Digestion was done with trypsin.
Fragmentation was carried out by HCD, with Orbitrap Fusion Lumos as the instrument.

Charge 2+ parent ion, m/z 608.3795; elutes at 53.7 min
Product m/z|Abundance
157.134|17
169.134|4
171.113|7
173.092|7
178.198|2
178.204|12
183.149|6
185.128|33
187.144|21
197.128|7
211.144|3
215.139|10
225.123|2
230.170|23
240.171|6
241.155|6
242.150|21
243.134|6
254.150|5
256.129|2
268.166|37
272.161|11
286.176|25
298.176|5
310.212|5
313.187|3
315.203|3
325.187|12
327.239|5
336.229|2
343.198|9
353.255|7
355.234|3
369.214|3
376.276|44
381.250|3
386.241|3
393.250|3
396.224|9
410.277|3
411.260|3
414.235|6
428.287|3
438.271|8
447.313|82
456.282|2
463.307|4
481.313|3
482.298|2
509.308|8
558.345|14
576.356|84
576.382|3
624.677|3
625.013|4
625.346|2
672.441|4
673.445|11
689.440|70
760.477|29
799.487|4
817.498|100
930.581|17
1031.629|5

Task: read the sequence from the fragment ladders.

Precursor neutral mass is 1214.744 Da (m/z 608.3795, charge state 2+).

y-ion series, C-terminus onward, starting at 19.018 (water plus a proton):
y1 376.276: +357.258 = K(+229.16)
y2 447.313: +71.037 = A
y3 576.356: +129.043 = E
y4 689.440: +113.084 = L/I
y5 760.477: +71.037 = A
y6 817.498: +57.021 = G
y7 930.581: +113.083 = L/I
y8 1031.629: +101.048 = T
Difference between MH+ and the last y ion: 184.12 = tentatively A + L/I, order unknown

b series from the N-terminal end, starting value H+ (1.007):
b2 185.128: +184.121 = tentatively A + L/I, order unknown
b3 286.176: +101.048 = T
b5 456.282: +170.106 = tentatively A + V, or G + L/I, order unknown

That gives <gap 184.121>TLGALEAK[TMT6plex]; these steps do not settle the rest. Any L could be I.

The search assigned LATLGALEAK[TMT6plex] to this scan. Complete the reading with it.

184.121 Da is LA, whose residues add up to 184.121.
The whole peptide comes to 1214.744 Da, against 1214.744 measured.

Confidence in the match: high, 99%
What each peak is:
  157.134 a2
  171.113 internal LG
  173.092 internal AT
  185.128 b2
  187.144 internal TL-CO
  197.128 internal TL-H2O
  215.139 internal TL
  225.123 internal LE-H2O
  230.170 tag ion
  242.150 internal LGA
  243.134 internal LE
  254.150 internal TLG-H2O
  268.166 b3-H2O
  272.161 internal TLG
  286.176 b3
  343.198 internal ATLG
  355.234 internal LGAL
  376.276 y1
  381.250 b4-H2O
  428.287 a5
  438.271 b5-H2O
  447.313 y2
  456.282 b5
  509.308 b6-H2O
  558.345 y3-H2O
  576.356 y3
  689.440 y4
  760.477 y5
  799.487 y6-H2O
  817.498 y6
  930.581 y7
  1031.629 y8